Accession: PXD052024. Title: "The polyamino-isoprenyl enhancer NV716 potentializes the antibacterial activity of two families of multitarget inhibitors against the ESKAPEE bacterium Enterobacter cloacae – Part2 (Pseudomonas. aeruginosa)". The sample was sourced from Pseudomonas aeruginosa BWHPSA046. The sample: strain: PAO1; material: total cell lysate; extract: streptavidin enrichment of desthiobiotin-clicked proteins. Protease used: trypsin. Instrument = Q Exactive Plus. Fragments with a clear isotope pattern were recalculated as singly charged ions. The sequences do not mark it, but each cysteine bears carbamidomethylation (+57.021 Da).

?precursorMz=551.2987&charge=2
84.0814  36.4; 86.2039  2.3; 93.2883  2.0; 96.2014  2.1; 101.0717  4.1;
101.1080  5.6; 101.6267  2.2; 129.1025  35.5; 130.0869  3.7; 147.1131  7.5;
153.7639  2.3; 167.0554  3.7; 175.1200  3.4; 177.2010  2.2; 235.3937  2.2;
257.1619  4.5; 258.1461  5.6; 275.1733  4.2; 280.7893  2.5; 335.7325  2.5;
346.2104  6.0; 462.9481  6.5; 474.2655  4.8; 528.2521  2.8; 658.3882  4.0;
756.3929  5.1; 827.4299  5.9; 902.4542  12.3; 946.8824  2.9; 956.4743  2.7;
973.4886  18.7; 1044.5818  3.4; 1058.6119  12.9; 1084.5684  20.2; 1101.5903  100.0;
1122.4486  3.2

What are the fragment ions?
84.0814 → K-NH3 immonium
101.0717 → Q immonium
101.1080 → a1
129.1025 → y1-H2O
130.0869 → y1-NH3
147.1131 → y1
257.1619 → y2-H2O
258.1461 → y2-NH3
275.1733 → y2
346.2104 → y3
474.2655 → y5
658.3882 → y7
756.3929 → b8
827.4299 → b9
902.4542 → y9
956.4743 → y10-NH3
973.4886 → y10
1101.5903 → precursor

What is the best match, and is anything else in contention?
  KADEALGAAQK, 99%